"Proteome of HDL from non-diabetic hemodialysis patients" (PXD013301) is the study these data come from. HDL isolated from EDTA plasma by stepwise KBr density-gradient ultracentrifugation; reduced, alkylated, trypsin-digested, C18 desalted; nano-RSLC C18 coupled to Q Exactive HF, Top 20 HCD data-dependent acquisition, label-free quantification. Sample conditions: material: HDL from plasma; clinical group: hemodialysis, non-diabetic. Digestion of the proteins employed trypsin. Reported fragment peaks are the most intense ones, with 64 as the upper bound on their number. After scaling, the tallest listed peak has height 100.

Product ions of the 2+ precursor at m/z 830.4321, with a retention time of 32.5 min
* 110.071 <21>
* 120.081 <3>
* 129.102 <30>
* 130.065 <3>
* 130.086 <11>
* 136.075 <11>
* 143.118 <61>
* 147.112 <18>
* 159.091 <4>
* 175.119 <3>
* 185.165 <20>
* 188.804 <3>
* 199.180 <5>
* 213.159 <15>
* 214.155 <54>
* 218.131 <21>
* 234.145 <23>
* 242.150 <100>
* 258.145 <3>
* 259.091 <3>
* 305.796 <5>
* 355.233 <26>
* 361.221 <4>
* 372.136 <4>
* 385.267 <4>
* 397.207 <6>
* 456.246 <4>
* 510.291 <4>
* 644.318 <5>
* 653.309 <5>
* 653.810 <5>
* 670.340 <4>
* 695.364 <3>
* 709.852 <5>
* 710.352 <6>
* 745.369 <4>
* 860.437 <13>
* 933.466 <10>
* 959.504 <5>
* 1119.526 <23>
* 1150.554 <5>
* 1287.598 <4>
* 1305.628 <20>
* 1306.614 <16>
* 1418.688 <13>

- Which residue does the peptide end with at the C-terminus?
  It is lysine (K).

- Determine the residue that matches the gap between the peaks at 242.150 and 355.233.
  The residue mass of leucine or isoleucine (L/I) is 113.084, which matches the gap of 113.083.

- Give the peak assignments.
  - b2, 242.150
- a1, 143.118
- a2, 214.155
- y1-H2O, 129.102
- b3, 355.233
- y10, 1119.526
- y2, 234.145
- imm(H), 110.071
- y11, 1305.628
- y1, 147.112
- y12, 1418.688
- imm(Y), 136.075
- y1-NH3, 130.086
- y8, 933.466
- y12++ iso1, 710.352
- y3, 397.207
- y11-H2O++, 644.318
- b10, 1150.554
- y12++, 709.852
- y11++ iso1, 653.810
- y11++, 653.309
- y11-H2O, 1287.598
- y13++, 745.369
- imm(W), 159.091
- y4, 510.291
- y6, 695.364

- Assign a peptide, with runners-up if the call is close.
  [Carbamidomethyl]-LALWGEHTGQLYSK (highly likely)

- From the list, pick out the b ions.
  b2, b3 and b10.

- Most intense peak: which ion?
  The identity of the m/z 242.150 peak is b2: the first 2 residues (LA), charge 1+.